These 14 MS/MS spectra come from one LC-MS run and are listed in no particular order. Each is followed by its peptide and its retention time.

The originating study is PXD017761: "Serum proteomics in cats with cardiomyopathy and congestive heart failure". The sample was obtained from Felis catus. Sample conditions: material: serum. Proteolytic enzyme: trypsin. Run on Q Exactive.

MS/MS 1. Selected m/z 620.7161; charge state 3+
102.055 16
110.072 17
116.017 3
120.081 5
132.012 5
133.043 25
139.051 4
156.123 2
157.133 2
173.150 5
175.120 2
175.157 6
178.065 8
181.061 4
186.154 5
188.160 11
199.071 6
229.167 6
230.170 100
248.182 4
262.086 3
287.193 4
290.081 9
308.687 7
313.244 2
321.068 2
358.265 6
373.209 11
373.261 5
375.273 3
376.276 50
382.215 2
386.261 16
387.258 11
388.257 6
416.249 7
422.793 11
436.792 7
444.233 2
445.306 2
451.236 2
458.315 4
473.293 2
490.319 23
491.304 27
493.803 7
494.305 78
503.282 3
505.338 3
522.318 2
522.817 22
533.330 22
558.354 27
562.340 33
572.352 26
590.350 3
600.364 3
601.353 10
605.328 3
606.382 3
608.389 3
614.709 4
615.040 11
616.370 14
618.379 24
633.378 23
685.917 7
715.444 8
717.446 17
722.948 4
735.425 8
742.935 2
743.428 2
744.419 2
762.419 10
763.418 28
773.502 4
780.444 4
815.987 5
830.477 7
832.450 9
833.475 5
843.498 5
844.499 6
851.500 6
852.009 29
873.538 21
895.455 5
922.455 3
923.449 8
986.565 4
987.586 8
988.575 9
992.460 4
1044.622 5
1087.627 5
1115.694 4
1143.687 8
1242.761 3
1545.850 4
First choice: (tmt)-WK(tmt)VDGVVQNK(tmt) (prob. 99%)
Peak labels: 376.276: y1; 490.319: y2; 618.379: y3; 717.446: y4; 873.538: y6; 988.575: y7; 1087.627: y8; 722.948: y9²⁺; 416.249: b1; 773.502: b2; 387.258: b2²⁺; 436.792: b3²⁺; 494.305: b4²⁺; 1044.622: b5; 522.817: b5²⁺; 1143.687: b6; 572.352: b6²⁺; 1242.761: b7; 685.917: b8²⁺; 742.935: b9²⁺; 358.265: y1-H2O; 473.293: y2-NH3; 600.364: y3-H2O; 601.353: y3-NH3; 388.257: a1; 1115.694: a6; 614.709: precursor-H2O³⁺; 615.040: precursor-NH3³⁺; 230.170: intact tag
Recorded at 66.7 min

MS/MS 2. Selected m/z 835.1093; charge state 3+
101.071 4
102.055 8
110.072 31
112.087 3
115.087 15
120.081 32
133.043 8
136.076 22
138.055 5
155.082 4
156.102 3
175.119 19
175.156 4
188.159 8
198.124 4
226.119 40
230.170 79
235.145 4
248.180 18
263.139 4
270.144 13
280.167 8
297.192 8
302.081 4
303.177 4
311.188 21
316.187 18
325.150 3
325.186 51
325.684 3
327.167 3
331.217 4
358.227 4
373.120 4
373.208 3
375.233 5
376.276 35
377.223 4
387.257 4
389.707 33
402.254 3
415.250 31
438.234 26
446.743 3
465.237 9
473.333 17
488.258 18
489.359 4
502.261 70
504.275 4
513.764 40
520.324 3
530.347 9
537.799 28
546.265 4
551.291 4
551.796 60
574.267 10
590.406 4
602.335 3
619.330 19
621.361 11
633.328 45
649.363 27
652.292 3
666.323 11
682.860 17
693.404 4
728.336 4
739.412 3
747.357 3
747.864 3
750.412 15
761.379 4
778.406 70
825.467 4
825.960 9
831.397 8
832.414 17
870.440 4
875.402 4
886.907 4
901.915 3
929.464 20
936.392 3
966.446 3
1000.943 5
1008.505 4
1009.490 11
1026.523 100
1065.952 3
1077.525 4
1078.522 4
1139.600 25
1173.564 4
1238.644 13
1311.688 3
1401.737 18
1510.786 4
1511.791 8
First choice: (tmt)-GQPHEPQVYVLPPAQEELSR (prob. 99%)
Peak labels: 175.119: y1; 375.233: y3; 504.275: y4; 633.328: y5; 761.379: y6; 832.414: y7; 929.464: y8; 465.237: y8²⁺; 1026.523: y9; 513.764: y9²⁺; 1139.600: y10; 1401.737: y12; 415.250: b2; 649.363: b4; 325.186: b4²⁺; 778.406: b5; 389.707: b5²⁺; 438.234: b6²⁺; 502.261: b7²⁺; 551.796: b8²⁺; 682.860: b10²⁺; 739.412: b11²⁺; 1008.505: y9-H2O; 1009.490: y9-NH3; 387.257: a2; 750.412: a5; 198.124: QP-CO internal; 226.119: QP internal; 235.145: VY-CO internal; 263.139: VY internal; 652.292: PPAQEE internal; 101.071: Q immonium; 102.055: E immonium; 110.072: H immonium; 112.087: R-NH3 immonium; 136.076: Y immonium; 230.170: intact tag
Recorded at 74.3 min

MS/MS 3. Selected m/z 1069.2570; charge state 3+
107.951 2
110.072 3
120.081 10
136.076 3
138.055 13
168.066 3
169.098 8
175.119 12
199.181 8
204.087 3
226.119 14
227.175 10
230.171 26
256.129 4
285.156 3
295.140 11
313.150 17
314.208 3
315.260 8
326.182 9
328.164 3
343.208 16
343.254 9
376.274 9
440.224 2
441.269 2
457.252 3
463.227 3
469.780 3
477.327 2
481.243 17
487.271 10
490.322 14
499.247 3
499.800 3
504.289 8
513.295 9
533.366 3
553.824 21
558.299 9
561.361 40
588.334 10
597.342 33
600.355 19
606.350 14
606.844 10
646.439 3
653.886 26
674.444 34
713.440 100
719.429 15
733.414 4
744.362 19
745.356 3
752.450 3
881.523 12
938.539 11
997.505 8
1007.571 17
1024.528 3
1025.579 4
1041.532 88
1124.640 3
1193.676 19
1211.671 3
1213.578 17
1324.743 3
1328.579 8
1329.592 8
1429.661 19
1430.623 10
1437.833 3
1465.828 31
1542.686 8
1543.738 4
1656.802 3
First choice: (tmt)-QELLPAGSVSLIILLTDGDPTVGETNPAR (prob. 99%)
Peak labels: 175.119: y1; 343.208: y3; 457.252: y4; 558.299: y5; 744.362: y7; 1041.532: y10; 1213.578: y12; 1429.661: y14; 487.271: b2; 600.355: b3; 713.440: b4; 881.523: b6; 938.539: b7; 1025.579: b8; 1124.640: b9; 1211.671: b10; 1437.833: b12; 326.182: y3-NH3; 440.224: y4-NH3; 1007.571: b8-H2O; 1193.676: b10-H2O; 169.098: PA internal; 199.181: LL-CO internal; 226.119: PAG internal; 227.175: LL internal; 295.140: TNP-H2O internal; 313.150: TNP internal; 314.208: SLI internal; 499.247: PAGSVS internal; 230.171: intact tag
Likely co-fragmented peptide: (tmt)-IFAIPPTFASIFQTK(tmt)/2 at m/z 1070.14, with 376.274: y1; 490.322: b2; 561.361: b3; 674.444: b4; 752.450: y4; 1465.828: y11
Recorded at 115.4 min

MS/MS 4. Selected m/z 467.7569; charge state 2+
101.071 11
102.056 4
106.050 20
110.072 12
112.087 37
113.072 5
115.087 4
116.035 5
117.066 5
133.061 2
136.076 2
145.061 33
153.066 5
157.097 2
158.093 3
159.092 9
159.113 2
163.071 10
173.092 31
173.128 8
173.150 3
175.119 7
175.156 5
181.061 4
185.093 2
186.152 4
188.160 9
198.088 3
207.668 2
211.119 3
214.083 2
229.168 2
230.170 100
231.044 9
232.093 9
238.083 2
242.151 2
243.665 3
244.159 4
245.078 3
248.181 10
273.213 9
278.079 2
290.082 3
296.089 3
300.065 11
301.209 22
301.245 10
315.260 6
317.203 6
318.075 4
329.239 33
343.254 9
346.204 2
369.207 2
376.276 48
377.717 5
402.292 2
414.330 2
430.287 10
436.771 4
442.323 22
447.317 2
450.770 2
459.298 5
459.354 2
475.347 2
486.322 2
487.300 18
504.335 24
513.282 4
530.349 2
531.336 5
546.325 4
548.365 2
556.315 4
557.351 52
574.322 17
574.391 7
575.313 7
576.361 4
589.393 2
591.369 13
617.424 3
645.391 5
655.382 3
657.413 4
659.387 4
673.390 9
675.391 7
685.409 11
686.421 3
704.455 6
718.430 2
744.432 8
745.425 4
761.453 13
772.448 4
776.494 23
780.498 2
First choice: (tmt)-VIDQSGS (prob. 98%)
Peak labels: 106.050: y1; 163.071: y2; 329.239: b1; 442.323: b2; 557.351: b3; 685.409: b4; 772.448: b5; 145.061: y2-H2O; 232.093: y3-H2O; 301.245: a1; 414.330: a2; 657.413: a4; 101.071: Q immonium; 230.170: intact tag
Recorded at 56.2 min

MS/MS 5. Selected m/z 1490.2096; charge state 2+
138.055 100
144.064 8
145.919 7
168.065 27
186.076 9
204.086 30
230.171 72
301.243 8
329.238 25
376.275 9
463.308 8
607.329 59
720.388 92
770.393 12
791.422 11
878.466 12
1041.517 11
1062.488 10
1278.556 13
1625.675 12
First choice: (tmt)-VYDYYETDEFAIAEYSAPC(cam)SK(tmt) (prob. 99%)
Peak labels: 376.275: y1; 463.308: y2; 720.388: y4; 791.422: y5; 878.466: y6; 1041.517: y7; 329.238: b1; 607.329: b3; 770.393: b4; 1062.488: b6; 1278.556: b8; 301.243: a1; 230.171: intact tag
Recorded at 92.1 min

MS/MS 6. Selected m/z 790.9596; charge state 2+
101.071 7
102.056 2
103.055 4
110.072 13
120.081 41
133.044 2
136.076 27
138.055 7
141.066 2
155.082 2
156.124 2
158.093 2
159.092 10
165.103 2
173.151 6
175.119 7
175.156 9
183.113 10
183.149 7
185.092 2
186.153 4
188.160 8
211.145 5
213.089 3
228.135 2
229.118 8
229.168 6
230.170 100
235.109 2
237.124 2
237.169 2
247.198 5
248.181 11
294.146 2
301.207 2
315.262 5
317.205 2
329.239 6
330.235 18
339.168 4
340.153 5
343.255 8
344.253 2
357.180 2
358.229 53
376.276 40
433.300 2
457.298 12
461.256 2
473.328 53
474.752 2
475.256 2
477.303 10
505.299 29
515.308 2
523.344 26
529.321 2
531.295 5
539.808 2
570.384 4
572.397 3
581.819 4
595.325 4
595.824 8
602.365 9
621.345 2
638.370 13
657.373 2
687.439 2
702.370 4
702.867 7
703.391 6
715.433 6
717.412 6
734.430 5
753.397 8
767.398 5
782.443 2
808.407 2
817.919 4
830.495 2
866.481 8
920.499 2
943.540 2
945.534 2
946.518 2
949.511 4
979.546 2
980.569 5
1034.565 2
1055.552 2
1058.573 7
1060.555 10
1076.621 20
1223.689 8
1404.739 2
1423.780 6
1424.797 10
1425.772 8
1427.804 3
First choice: (tmt)-QFPILDDFK(tmt) (prob. 99%)
Peak labels: 376.276: y1; 523.344: y2; 638.370: y3; 753.397: y4; 866.481: y5; 1076.621: y7; 1223.689: y8; 358.229: b1; 505.299: b2; 715.433: b4; 943.540: b6; 1058.573: b7; 621.345: y3-NH3; 330.235: a1; 477.303: a2; 687.439: a4; 782.443: precursor-NH3²⁺; 101.071: Q immonium; 120.081: F immonium; 230.170: intact tag
Recorded at 93.8 min

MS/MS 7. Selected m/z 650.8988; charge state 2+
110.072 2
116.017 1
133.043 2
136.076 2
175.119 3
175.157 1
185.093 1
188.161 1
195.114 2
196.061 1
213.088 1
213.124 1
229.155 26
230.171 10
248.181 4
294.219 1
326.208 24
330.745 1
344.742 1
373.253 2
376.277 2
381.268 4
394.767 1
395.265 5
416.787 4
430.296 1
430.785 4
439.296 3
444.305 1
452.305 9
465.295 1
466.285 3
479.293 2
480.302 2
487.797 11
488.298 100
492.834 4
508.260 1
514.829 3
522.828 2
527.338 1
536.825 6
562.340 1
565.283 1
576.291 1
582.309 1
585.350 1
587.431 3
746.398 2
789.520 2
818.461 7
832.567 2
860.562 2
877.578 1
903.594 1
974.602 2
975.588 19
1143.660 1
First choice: (tmt)-K(tmt)TTADPPL (prob. 99%)
Peak labels: 229.155: y2; 326.208: y3; 587.431: b1; 789.520: b3; 860.562: b4; 430.785: b4²⁺; 975.588: b5; 488.298: b5²⁺; 536.825: b6²⁺; 585.350: b7²⁺; 479.293: b5-H2O²⁺; 832.567: a4; 185.093: DP-CO internal; 195.114: PP internal; 213.088: DP internal; 230.171: intact tag
Recorded at 59.9 min

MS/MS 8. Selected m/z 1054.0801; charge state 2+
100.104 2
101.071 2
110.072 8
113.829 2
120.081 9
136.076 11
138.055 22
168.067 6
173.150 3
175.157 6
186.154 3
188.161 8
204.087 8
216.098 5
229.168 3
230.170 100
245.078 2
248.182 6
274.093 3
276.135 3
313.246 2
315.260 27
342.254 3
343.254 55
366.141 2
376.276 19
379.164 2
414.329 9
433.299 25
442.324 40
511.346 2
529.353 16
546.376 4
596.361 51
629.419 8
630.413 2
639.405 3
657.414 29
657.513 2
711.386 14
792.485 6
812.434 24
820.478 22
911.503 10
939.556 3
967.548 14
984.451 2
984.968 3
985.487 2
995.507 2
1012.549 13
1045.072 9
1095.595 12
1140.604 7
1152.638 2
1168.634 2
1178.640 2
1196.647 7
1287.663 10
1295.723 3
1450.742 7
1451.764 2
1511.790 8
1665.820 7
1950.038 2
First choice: (tmt)-LVSQYFQTVTDYGK(tmt) (prob. 99%)
Peak labels: 376.276: y1; 433.299: y2; 596.361: y3; 711.386: y4; 812.434: y5; 911.503: y6; 1012.549: y7; 1140.604: y8; 1287.663: y9; 1450.742: y10; 1665.820: y12; 343.254: b1; 442.324: b2; 529.353: b3; 657.414: b4; 820.478: b5; 967.548: b6; 1095.595: b7; 1196.647: b8; 1295.723: b9; 1511.790: b11; 511.346: b3-H2O; 639.405: b4-H2O; 1178.640: b8-H2O; 315.260: a1; 414.329: a2; 629.419: a4; 792.485: a5; 939.556: a6; 1045.072: precursor-H2O²⁺; 216.098: SQ internal; 276.135: FQ internal; 379.164: SQY internal; 101.071: Q immonium; 120.081: F immonium; 136.076: Y immonium; 230.170: intact tag
Recorded at 92.1 min

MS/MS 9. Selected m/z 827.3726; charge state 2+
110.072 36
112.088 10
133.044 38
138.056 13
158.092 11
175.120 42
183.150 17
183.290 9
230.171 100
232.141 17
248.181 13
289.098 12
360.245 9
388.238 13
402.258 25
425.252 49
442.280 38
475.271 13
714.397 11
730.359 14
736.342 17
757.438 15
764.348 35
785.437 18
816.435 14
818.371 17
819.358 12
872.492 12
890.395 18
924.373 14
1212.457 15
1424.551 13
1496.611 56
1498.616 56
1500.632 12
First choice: (tmt)-GTSC(cam)EC(cam)QC(cam)PLGR (prob. 99%)
Peak labels: 175.120: y1; 232.141: y2; 442.280: y4; 730.359: y6; 890.395: y7; 388.238: b2; 475.271: b3; 764.348: b5; 924.373: b6; 1212.457: b8; 158.092: y1-NH3; 425.252: y4-NH3; 360.245: a2; 818.371: precursor-H2O²⁺; 112.088: R-NH3 immonium; 133.044: C(cam) immonium; 230.171: intact tag
Recorded at 48.2 min

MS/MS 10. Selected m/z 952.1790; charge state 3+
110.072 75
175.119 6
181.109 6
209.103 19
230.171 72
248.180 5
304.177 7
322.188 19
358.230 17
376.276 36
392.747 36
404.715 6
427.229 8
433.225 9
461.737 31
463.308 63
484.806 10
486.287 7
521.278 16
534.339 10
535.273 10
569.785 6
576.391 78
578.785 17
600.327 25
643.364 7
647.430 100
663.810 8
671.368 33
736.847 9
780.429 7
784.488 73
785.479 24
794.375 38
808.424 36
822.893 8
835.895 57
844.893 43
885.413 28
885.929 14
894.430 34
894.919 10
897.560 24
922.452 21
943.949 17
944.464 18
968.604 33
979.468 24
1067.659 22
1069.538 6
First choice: (tmt)-QQNAHGGFSSTQDTVVALHALSK(tmt) (prob. 99%)
Peak labels: 376.276: y1; 463.308: y2; 576.391: y3; 647.430: y4; 784.488: y5; 392.747: y5²⁺; 897.560: y6; 968.604: y7; 484.806: y7²⁺; 1067.659: y8; 534.339: y8²⁺; 358.230: b1; 486.287: b2; 600.327: b3; 671.368: b4; 808.424: b5; 404.715: b5²⁺; 433.225: b6²⁺; 922.452: b7; 461.737: b7²⁺; 1069.538: b8; 535.273: b8²⁺; 578.785: b9²⁺; 736.847: b12²⁺; 794.375: b13²⁺; 844.893: b14²⁺; 894.430: b15²⁺; 943.949: b16²⁺; 979.468: b17²⁺; 569.785: b9-H2O²⁺; 663.810: b11-H2O²⁺; 835.895: b14-H2O²⁺; 885.413: b15-H2O²⁺; 885.929: b15-NH3²⁺; 780.429: a5; 181.109: AH-CO internal; 209.103: AH internal; 322.188: ALH internal; 110.072: H immonium; 230.171: intact tag
Recorded at 68.0 min

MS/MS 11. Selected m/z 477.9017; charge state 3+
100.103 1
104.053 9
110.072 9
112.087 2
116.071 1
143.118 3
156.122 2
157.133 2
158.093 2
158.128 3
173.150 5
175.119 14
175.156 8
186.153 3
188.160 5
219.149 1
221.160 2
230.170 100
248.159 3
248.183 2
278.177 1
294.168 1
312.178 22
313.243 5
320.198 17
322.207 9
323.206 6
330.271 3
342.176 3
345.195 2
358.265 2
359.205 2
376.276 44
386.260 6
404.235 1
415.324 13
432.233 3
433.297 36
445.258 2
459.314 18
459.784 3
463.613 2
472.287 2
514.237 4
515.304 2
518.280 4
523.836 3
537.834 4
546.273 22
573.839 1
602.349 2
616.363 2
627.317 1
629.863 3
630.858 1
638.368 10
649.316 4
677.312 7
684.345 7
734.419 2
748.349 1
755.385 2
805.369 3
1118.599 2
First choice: (tmt)-DSNMAGISDHR (prob. 99%)
Peak labels: 175.119: y1; 312.178: y2; 514.237: y4; 627.317: y5; 684.345: y6; 755.385: y7; 345.195: b1; 432.233: b2; 546.273: b3; 677.312: b4; 748.349: b5; 805.369: b6; 158.093: y1-NH3; 294.168: y2-H2O; 404.235: a2; 518.280: a3; 649.316: a4; 104.053: M immonium; 110.072: H immonium; 112.087: R-NH3 immonium; 230.170: intact tag
Recorded at 45.7 min

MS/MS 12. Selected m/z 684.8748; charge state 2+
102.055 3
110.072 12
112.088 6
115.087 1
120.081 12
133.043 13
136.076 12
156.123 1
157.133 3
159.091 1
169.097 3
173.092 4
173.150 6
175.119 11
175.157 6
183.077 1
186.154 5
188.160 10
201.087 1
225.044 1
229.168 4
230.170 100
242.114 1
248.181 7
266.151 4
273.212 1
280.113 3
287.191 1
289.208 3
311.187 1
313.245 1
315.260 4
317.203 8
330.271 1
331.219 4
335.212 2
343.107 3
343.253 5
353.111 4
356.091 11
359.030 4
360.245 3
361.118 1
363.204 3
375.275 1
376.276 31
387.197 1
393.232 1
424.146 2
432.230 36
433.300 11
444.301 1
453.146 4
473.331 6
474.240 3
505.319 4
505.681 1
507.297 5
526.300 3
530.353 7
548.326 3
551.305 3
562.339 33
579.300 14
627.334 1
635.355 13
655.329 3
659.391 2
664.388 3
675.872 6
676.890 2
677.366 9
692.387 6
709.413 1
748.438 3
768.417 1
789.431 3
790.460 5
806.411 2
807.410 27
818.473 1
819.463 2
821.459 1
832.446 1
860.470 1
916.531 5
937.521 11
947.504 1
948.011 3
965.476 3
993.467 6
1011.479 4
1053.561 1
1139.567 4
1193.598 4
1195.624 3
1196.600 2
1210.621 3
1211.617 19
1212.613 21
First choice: (tmt)-SDFLDGEK(tmt) (prob. 99%)
Peak labels: 376.276: y1; 505.319: y2; 562.339: y3; 677.366: y4; 937.521: y6; 317.203: b1; 432.230: b2; 579.300: b3; 692.387: b4; 807.410: b5; 993.467: b7; 289.208: a1; 551.305: a3; 664.388: a4; 965.476: a7; 675.872: precursor-H2O²⁺; 102.055: E immonium; 120.081: F immonium; 230.170: intact tag
Recorded at 70.0 min

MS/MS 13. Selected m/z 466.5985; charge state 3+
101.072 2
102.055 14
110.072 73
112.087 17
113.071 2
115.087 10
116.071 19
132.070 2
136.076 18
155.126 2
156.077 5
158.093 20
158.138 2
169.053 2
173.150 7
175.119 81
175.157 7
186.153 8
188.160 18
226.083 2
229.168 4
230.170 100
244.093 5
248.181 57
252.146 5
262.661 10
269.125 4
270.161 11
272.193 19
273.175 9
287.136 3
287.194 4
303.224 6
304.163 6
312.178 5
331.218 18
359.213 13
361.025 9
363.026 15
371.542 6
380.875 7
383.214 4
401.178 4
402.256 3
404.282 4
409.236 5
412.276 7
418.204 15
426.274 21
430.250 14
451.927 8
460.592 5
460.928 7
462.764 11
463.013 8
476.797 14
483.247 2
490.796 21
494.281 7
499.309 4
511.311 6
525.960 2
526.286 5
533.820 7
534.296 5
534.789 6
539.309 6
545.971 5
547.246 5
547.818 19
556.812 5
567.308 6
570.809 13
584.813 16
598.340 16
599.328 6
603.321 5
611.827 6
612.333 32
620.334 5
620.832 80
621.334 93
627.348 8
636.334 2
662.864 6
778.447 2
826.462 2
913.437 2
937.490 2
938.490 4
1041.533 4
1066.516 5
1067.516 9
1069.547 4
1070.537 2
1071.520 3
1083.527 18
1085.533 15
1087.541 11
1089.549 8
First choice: (tmt)-TYK(tmt)ENER (prob. 99%)
Peak labels: 175.119: y1; 304.163: y2; 418.204: y3; 547.246: y4; 534.296: y6²⁺; 331.218: b1; 494.281: b2; 426.274: b3²⁺; 490.796: b4²⁺; 547.818: b5²⁺; 612.333: b6²⁺; 158.093: y1-NH3; 287.136: y2-NH3; 401.178: y3-NH3; 539.309: b5-NH3²⁺; 303.224: a1; 460.592: precursor-H2O³⁺; 460.928: precursor-NH3³⁺; 102.055: E immonium; 112.087: R-NH3 immonium; 136.076: Y immonium; 230.170: intact tag
Recorded at 39.9 min

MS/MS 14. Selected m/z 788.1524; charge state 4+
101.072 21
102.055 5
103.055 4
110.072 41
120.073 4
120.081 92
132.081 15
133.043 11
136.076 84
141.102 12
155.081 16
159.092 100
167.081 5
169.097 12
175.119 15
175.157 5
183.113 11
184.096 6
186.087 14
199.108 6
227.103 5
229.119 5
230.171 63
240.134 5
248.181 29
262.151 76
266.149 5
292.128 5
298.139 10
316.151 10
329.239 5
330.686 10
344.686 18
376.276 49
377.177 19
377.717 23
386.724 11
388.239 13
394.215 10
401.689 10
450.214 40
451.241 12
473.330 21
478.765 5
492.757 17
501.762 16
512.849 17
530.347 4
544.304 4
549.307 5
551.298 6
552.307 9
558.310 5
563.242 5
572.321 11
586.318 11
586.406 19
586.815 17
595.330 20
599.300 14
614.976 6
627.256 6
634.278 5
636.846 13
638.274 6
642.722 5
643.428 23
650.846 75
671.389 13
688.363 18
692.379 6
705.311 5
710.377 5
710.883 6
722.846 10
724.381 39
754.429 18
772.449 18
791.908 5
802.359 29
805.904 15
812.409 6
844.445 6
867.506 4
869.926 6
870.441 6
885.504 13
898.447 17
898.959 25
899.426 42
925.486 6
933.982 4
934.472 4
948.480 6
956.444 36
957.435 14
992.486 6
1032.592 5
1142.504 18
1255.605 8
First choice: (tmt)-FSSHVGGTLGQFYQGVLWGPPAAADDSR (prob. 90%)
Peak labels: 175.119: y1; 262.151: y2; 377.177: y3; 563.242: y5; 634.278: y6; 705.311: y7; 802.359: y8; 401.689: y8²⁺; 899.426: y9; 450.214: y9²⁺; 956.444: y10; 1142.504: y11; 1255.605: y12; 551.298: b3; 688.363: b4; 344.686: b4²⁺; 394.215: b5²⁺; 844.445: b6; 451.241: b7²⁺; 501.762: b8²⁺; 558.310: b9²⁺; 586.815: b10²⁺; 650.846: b11²⁺; 724.381: b12²⁺; 805.904: b13²⁺; 869.926: b14²⁺; 898.447: b15²⁺; 492.757: b8-H2O²⁺; 549.307: b9-H2O²⁺; 141.102: PA-CO internal; 155.081: GP internal; 169.097: PA internal; 186.087: GQ internal; 240.134: PAA internal; 266.149: PPA internal; 292.128: YQ internal; 101.072: Q immonium; 110.072: H immonium; 120.081: F immonium; 136.076: Y immonium; 159.092: W immonium; 230.171: intact tag
Recorded at 92.1 min